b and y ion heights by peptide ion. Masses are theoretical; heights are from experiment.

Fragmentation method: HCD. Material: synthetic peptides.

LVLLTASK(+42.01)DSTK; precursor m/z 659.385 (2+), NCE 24
mass=147.113, height=2 "y1+"
mass=213.160, height=56 "b2+"
mass=248.160, height=2 "y2+"
mass=326.244, height=56 "b3+"
mass=335.193, height=4 "y3+"
mass=439.328, height=15 "b4+"
mass=440.225, height=4 "y8++"
mass=450.219, height=7 "y4+"
mass=496.767, height=3 "y9++"
mass=540.376, height=9 "b5+"
mass=553.309, height=23 "y10++"
mass=602.843, height=1 "y11++"
mass=611.413, height=5 "b6+"
mass=620.325, height=8 "y5+"
mass=698.445, height=1 "b7+"
mass=707.357, height=31 "y6+"
mass=778.394, height=45 "y7+"
mass=879.442, height=100 "y8+"
mass=983.577, height=1 "b9+"
mass=992.526, height=51 "y9+"
mass=1105.610, height=58 "y10+"
mass=1204.678, height=2 "y11+"

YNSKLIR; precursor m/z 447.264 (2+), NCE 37
mass=175.119, height=49 "y1+"
mass=265.195, height=5 "y4++"
mass=278.114, height=16 "b2+"
mass=288.203, height=23 "y2+"
mass=308.711, height=13 "y5++"
mass=365.732, height=13 "y6++"
mass=401.287, height=65 "y3+"
mass=529.382, height=34 "y4+"
mass=606.325, height=1 "b5+"
mass=616.414, height=100 "y5+"
mass=730.457, height=60 "y6+"

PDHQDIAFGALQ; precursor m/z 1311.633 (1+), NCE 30
mass=147.076, height=2 "y1+"
mass=260.160, height=3 "y2+"
mass=350.146, height=23 "b3+"
mass=388.219, height=2 "y4+"
mass=478.204, height=31 "b4+"
mass=535.287, height=4 "y5+"
mass=593.231, height=100 "b5+"
mass=606.325, height=4 "y6+"
mass=706.315, height=74 "b6+"
mass=777.353, height=70 "b7+"
mass=924.421, height=46 "b8+"
mass=981.442, height=30 "b9+"
mass=1052.480, height=66 "b10+"
mass=1099.553, height=13 "y10+"
mass=1165.564, height=39 "b11+"

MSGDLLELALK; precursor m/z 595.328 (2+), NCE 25
mass=147.113, height=11 "y1+"
mass=219.080, height=55 "b2+"
mass=260.197, height=8 "y2+"
mass=276.101, height=4 "b3+"
mass=331.234, height=10 "y3+"
mass=391.128, height=20 "b4+"
mass=400.268, height=1 "y7++"
mass=444.318, height=10 "y4+"
mass=504.212, height=11 "b5+"
mass=529.808, height=6 "y10++"
mass=573.361, height=29 "y5+"
mass=617.296, height=6 "b6+"
mass=686.445, height=49 "y6+"
mass=746.339, height=3 "b7+"
mass=799.529, height=26 "y7+"
mass=859.423, height=3 "b8+"
mass=914.556, height=14 "y8+"
mass=930.460, height=5 "b9+"
mass=971.577, height=99 "y9+"
mass=1043.544, height=2 "b10+"
mass=1058.609, height=100 "y10+"

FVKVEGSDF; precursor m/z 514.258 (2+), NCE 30
mass=166.086, height=100 "y1+"
mass=247.144, height=23 "b2+"
mass=281.113, height=38 "y2+"
mass=368.145, height=2 "y3+"
mass=375.239, height=8 "b3+"
mass=425.167, height=4 "y4+"
mass=431.719, height=7 "b8++"
mass=474.307, height=24 "b4+"
mass=554.209, height=6 "y5+"
mass=603.350, height=18 "b5+"
mass=653.278, height=4 "y6+"
mass=660.372, height=6 "b6+"
mass=747.404, height=8 "b7+"
mass=781.373, height=75 "y7+"
mass=862.430, height=50 "b8+"
mass=880.441, height=15 "y8+"